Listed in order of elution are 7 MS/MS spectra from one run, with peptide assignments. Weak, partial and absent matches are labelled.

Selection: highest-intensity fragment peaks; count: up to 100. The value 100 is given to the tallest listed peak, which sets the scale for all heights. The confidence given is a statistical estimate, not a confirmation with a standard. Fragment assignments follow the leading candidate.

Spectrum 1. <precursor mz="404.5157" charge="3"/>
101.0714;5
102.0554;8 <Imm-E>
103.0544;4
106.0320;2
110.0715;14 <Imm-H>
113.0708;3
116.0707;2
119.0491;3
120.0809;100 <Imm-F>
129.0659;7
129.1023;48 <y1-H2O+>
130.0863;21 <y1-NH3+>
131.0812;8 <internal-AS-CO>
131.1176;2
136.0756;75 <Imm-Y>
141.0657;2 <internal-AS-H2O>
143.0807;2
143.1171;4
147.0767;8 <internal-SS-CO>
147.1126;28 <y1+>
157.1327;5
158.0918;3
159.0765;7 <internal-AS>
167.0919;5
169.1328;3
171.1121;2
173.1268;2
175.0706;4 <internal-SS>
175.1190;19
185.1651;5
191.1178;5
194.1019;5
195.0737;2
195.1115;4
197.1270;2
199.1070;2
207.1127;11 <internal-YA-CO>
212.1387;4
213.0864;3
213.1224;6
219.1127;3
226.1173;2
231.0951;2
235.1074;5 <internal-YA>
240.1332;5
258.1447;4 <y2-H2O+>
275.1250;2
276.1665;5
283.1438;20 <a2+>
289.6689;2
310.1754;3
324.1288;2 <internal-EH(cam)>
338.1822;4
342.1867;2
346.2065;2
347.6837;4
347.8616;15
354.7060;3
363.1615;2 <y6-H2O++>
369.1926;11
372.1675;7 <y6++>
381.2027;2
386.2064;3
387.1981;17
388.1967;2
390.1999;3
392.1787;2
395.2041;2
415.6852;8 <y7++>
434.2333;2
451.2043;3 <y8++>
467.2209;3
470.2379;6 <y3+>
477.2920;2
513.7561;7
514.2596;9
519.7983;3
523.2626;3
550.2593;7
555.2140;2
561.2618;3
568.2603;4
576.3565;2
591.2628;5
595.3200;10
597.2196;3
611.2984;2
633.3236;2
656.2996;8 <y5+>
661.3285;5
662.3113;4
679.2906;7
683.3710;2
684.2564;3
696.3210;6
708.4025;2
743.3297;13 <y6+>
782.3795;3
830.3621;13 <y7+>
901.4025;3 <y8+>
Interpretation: FYASSGEH(cam)EK
Match probability: 60%
Runners-up: FYASSGE(cam)HEK, probability 10%; other, probability 30%

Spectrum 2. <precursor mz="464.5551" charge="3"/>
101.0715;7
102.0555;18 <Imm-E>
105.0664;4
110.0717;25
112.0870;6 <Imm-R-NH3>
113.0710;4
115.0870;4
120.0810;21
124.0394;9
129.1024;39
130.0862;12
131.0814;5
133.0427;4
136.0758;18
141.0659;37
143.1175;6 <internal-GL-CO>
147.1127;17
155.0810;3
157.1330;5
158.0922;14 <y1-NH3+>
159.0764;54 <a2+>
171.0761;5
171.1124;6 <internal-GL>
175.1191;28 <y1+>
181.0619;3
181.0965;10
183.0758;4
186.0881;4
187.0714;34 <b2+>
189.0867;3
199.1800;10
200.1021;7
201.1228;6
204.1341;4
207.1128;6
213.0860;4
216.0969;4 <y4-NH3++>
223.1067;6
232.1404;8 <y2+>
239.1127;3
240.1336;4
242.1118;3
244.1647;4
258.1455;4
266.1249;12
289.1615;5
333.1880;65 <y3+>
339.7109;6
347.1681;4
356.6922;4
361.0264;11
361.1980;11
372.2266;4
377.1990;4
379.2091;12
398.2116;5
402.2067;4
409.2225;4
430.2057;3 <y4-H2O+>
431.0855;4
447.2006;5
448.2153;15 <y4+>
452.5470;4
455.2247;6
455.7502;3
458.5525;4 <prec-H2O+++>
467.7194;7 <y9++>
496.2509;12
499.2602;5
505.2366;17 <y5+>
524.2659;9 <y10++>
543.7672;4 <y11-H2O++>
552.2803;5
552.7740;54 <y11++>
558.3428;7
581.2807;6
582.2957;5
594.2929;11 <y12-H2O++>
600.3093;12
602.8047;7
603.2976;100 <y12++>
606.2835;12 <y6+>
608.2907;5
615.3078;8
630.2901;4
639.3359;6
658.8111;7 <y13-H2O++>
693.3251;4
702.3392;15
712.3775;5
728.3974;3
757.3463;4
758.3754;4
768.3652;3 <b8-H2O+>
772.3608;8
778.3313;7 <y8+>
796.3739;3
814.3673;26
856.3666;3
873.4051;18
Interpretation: GETGLRGDTGN(deam)TGR
Match probability: 99%
Modifications: deamidation on N11 | Protein match: Collagen alpha-2(I) chain (Col1a2, Q01149)

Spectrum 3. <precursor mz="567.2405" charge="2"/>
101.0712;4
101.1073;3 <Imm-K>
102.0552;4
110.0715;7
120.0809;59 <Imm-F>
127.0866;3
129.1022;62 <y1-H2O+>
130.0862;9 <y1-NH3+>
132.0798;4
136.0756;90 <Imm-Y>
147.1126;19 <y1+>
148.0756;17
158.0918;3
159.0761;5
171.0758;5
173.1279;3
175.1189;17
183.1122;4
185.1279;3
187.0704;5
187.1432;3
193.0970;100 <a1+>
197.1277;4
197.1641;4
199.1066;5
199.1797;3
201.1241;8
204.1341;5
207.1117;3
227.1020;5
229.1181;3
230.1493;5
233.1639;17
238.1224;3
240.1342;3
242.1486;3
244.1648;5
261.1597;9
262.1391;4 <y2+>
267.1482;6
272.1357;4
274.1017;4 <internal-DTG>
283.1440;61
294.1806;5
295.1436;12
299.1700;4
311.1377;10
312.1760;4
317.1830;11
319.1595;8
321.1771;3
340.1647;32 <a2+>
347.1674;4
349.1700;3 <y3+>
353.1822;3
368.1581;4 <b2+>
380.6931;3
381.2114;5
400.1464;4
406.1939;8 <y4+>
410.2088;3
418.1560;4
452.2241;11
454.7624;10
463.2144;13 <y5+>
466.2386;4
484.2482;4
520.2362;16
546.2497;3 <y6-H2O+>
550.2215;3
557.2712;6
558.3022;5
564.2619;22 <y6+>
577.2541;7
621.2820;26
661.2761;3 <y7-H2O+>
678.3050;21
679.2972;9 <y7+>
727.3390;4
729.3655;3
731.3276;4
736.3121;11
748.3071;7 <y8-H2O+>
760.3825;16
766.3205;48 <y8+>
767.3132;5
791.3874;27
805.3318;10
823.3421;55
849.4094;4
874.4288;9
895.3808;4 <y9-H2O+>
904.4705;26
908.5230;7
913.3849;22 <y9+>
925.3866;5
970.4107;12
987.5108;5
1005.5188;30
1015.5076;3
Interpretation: (cam)-YFSDTGGSDK
Match probability: 70%
Runners-up: other, probability 30%

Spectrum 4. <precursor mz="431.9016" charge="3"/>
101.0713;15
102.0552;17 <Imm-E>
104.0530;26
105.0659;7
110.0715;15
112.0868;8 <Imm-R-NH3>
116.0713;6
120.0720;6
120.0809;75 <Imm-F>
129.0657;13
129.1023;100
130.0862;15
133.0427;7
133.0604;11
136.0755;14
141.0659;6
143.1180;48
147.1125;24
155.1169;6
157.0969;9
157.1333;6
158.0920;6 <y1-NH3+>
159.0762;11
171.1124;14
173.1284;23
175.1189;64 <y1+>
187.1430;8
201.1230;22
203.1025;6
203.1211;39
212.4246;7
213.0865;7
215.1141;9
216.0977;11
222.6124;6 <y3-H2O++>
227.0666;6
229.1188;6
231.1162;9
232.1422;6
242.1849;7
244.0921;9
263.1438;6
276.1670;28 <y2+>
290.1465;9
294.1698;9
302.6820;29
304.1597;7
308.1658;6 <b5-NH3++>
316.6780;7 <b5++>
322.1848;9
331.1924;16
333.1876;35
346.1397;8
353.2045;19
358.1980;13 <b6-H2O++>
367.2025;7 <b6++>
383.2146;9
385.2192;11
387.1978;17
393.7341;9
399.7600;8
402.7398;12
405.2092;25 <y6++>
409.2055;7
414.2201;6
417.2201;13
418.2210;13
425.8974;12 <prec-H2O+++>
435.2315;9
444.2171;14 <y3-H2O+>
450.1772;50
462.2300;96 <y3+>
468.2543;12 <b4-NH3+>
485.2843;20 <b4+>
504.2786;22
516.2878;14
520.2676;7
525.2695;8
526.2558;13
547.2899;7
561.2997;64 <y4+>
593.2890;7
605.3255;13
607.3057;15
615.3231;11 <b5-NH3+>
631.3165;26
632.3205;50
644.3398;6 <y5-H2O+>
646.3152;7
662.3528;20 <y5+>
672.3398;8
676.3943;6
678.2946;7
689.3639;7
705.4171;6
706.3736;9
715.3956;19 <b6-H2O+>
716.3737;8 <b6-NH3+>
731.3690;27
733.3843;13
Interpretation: KRAEFTVE(cam)TR
Match probability: 70%
Runners-up: other, probability 30%

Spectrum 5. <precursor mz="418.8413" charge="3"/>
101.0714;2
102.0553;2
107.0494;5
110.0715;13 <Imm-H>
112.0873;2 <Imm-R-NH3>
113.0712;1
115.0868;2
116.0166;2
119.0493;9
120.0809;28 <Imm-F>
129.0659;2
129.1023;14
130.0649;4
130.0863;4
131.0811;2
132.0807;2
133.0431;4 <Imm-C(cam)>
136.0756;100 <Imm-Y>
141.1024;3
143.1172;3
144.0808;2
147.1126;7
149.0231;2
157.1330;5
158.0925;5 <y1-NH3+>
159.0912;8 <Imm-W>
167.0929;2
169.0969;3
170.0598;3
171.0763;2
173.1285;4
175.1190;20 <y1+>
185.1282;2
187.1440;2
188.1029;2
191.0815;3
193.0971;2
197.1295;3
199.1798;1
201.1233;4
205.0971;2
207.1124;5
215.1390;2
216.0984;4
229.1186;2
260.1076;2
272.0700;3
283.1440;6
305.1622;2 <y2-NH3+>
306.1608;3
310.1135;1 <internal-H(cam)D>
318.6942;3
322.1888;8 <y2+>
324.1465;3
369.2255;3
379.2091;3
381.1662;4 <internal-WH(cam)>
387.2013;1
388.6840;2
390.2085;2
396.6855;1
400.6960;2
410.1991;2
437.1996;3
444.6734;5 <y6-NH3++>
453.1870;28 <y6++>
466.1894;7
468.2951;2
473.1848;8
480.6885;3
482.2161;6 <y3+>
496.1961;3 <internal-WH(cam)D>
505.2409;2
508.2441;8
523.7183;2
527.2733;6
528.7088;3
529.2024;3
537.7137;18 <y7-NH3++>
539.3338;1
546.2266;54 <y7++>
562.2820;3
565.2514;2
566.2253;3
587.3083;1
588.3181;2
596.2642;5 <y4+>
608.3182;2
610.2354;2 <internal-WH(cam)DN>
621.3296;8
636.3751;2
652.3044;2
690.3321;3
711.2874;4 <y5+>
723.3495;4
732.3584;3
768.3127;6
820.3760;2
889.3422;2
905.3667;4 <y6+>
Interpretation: YWH(cam)DNC(cam)FR
Match probability: 60%
Runners-up: YWHD(cam)NC(cam)FR, probability 15%; other, probability 25%

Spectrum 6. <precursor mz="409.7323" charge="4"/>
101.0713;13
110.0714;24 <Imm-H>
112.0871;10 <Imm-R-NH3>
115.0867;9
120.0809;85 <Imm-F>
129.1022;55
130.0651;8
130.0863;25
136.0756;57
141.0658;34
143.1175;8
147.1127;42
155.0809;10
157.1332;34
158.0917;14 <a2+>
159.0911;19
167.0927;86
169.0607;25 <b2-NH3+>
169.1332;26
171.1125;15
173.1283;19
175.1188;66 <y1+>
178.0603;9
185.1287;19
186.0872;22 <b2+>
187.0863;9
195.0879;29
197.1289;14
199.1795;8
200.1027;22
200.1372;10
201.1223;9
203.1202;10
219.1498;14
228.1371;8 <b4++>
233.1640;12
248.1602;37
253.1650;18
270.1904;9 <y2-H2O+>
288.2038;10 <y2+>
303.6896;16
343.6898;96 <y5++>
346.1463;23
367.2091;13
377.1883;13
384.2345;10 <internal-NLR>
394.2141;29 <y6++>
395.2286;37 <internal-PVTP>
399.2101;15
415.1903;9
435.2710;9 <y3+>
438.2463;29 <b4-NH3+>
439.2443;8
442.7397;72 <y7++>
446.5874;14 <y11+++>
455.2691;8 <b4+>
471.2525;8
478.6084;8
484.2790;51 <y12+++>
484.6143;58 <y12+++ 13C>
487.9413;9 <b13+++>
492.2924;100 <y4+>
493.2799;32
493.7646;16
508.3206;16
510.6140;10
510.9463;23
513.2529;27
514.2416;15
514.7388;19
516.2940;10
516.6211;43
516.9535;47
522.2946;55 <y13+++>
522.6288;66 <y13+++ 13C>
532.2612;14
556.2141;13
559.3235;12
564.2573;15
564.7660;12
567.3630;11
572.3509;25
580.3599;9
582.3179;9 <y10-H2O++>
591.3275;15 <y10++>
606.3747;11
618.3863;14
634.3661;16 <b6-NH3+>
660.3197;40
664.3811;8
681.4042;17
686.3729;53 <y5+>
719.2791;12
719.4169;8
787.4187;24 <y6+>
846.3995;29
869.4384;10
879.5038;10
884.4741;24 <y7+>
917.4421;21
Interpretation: ANLRPVTPTH(cam)GFLR
Match probability: 90%
Modifications: carbamidomethylation on H10 | Protein match: Synemin (Synm, Q70IV5)

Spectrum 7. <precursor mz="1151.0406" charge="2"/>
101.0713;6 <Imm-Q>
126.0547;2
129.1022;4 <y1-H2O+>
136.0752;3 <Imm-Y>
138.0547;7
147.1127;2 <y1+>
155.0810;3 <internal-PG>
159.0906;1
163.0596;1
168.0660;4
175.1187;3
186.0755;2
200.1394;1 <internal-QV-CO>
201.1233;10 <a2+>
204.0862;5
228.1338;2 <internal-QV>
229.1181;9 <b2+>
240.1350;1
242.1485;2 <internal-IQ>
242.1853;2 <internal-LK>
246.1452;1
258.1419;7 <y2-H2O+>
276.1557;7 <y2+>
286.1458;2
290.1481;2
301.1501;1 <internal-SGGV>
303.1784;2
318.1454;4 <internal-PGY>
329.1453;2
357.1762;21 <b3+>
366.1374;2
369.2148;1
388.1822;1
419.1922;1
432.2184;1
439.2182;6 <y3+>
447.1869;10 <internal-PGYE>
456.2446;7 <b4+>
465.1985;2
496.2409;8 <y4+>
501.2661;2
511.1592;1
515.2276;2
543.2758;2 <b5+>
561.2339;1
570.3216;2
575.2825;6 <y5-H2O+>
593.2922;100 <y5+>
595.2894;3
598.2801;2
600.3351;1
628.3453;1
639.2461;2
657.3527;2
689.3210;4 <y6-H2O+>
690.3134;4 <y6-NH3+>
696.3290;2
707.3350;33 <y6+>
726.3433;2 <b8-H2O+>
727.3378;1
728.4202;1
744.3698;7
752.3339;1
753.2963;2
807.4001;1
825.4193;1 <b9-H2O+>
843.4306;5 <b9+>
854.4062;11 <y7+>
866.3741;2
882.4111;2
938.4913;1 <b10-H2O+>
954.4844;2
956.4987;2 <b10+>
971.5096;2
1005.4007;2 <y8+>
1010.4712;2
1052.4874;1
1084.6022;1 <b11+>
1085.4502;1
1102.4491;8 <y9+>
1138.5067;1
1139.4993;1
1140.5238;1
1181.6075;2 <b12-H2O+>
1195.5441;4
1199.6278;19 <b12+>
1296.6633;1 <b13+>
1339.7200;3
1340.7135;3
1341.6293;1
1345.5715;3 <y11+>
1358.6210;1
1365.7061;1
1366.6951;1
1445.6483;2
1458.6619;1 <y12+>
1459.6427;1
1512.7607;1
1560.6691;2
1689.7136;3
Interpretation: DIQVSSGGVLKDPC(triox)FNPGYEK
Match probability: 90%
Modifications: trioxidation on C14 | Protein match: Ectonucleoside triphosphate diphosphohydrolase 1 (Entpd1, P55772)

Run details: In terms of species, the sample is from Mus musculus. Sample details: genotype: wild type; material: bladder; extract: integral membrane fraction (carbonate-extracted); time: adult. Proteins were proteolysed with trypsin.